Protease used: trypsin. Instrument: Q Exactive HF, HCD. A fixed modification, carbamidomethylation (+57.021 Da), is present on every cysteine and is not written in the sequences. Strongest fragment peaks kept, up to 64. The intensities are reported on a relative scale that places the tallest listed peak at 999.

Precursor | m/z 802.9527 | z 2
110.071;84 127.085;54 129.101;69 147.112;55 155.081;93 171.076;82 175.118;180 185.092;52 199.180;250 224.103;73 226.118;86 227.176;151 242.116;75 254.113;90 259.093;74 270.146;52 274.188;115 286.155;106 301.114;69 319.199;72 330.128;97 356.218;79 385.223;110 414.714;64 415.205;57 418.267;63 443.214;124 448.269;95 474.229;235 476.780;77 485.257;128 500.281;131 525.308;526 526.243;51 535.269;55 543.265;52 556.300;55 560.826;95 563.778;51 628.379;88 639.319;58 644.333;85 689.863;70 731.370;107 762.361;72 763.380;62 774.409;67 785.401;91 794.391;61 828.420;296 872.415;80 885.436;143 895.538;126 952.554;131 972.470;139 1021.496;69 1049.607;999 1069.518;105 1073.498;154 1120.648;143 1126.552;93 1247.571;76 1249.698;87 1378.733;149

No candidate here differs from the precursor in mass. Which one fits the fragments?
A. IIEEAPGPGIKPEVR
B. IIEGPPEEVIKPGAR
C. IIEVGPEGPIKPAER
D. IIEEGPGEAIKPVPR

A; IIEEAPGPGIKPEVR. The counts of b and y ions that match are 19 for A, 6 for B, 6 for C and 9 for D.

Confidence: 0.99
Explained peaks:
- 175.12: y1
- 274.19: y2
- 500.28: y4
- 628.38: y5
- 895.54: y8
- 448.27: y8 2+
- 952.55: y9
- 476.78: y9 2+
- 1049.61: y10
- 525.31: y10 2+
- 1120.65: y11
- 560.83: y11 2+
- 1249.70: y12
- 1378.73: y13
- 689.86: y13 2+
- 227.18: b2
- 356.22: b3
- 485.26: b4
- 556.30: b5
- 385.22: y3-H2O
- 199.18: a2
- 127.09: internal-PG-CO
- 155.08: internal-PG
- 226.12: internal-APG
- 259.09: internal-EE
- 330.13: internal-EEA
- 443.21: internal-IEEA